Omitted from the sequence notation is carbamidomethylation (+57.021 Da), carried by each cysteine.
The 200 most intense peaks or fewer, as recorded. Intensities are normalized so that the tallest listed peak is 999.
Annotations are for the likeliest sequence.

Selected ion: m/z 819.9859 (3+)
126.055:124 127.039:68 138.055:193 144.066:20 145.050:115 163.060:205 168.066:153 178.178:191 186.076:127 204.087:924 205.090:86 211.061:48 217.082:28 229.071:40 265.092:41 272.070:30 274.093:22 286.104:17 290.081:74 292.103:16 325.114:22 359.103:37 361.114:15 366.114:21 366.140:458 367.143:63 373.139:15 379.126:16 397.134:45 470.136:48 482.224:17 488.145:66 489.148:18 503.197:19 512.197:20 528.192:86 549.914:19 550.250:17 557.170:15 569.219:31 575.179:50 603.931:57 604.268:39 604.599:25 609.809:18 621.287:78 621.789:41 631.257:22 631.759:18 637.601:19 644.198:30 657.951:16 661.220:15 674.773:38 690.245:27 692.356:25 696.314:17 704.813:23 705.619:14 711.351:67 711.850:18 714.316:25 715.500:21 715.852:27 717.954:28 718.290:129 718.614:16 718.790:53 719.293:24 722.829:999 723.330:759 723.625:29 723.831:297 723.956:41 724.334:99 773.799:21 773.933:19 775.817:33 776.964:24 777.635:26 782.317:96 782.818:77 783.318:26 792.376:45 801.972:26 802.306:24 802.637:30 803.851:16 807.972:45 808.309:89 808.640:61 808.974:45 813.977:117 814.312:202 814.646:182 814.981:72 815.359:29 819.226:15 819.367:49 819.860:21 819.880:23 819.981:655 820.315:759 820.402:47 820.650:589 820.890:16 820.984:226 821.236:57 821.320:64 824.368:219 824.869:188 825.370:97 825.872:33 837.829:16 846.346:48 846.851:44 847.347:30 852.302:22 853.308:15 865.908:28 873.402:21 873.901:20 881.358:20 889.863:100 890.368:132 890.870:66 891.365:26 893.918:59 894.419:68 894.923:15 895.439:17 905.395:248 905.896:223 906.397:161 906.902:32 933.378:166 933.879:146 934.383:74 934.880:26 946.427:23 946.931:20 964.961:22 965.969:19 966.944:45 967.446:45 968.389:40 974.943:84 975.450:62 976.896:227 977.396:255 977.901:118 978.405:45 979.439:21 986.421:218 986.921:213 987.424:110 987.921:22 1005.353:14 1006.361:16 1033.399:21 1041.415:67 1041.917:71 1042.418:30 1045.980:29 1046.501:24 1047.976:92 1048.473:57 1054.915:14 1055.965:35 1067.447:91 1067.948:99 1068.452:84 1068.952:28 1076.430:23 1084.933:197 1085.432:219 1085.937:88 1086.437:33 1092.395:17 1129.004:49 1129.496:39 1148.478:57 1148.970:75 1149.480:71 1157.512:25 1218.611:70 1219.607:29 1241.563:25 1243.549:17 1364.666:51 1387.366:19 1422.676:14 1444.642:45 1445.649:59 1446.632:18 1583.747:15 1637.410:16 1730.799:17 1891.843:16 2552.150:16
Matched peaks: 503.20 is y9^2+; 631.26 is y11^2+ +QQ; 674.77 is y12^2+ +S; 718.29 is y13^2+ +S; 782.32 is y14^2+ +Q; 846.35 is y15^2+ +Q; 889.86 is y16^2+ +S; 933.38 is y17^2+ +S; 976.90 is y18^2+ +S; 1041.42 is y19^2+ +E; 1084.93 is y20^2+ +S; 723.63 is y20^3+; 776.96 is y21^3+ +C; 290.08 is b2 +EC; 773.80 is y14-NH3^2+; 837.83 is y15-NH3^2+; 968.39 is y18-NH3^2+; 272.07 is b2-H2O; 359.10 is b3-H2O; 488.15 is b4-H2O; 575.18 is b5-H2O; 1005.35 is b9-H2O; 1092.40 is b10-H2O; 813.98 is prec-H2O^3+; 814.31 is prec-NH3^3+; 819.98 is prec^3+; 489.15 is b4-H2O isotope; 631.76 is y11^2+ isotope; 718.79 is y13^2+ isotope; 719.29 is y13^2+ 2nd isotope; 723.96 is y20^3+ isotope; 782.82 is y14^2+ isotope; 783.32 is y14^2+ 2nd isotope; 814.65 is prec-NH3^3+ isotope; 814.98 is prec-NH3^3+ 2nd isotope; 820.32 is prec^3+ isotope; 820.65 is prec^3+ 2nd isotope; 820.98 is prec^3+ 3rd isotope; 846.85 is y15^2+ isotope; 847.35 is y15^2+ 2nd isotope; 890.37 is y16^2+ isotope; 890.87 is y16^2+ 2nd isotope; 891.37 is y16^2+ 3rd isotope; 933.88 is y17^2+ isotope; 934.38 is y17^2+ 2nd isotope; 934.88 is y17^2+ 3rd isotope; 977.40 is y18^2+ isotope; 977.90 is y18^2+ 2nd isotope; 978.41 is y18^2+ 3rd isotope; 1006.36 is b9-H2O isotope; 1041.92 is y19^2+ isotope; 1042.42 is y19^2+ 2nd isotope; 1085.43 is y20^2+ isotope; 1085.94 is y20^2+ 2nd isotope; 1086.44 is y20^2+ 3rd isotope
Best hit: ECSESSSQQSSQQSSHDDDSSR [0.99]
Mods: only the fixed ones
Calculated mass: 2456.9218 Da
Precursor mass error: +5.7 ppm
Share of listed intensity explained: 36%
Cleavages seen: 12 of 21
Residues the ladder does not order: S14-R22

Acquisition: For digestion, trypsin was used. Precursors were fragmented using HCD; instrument: Orbitrap Fusion Lumos.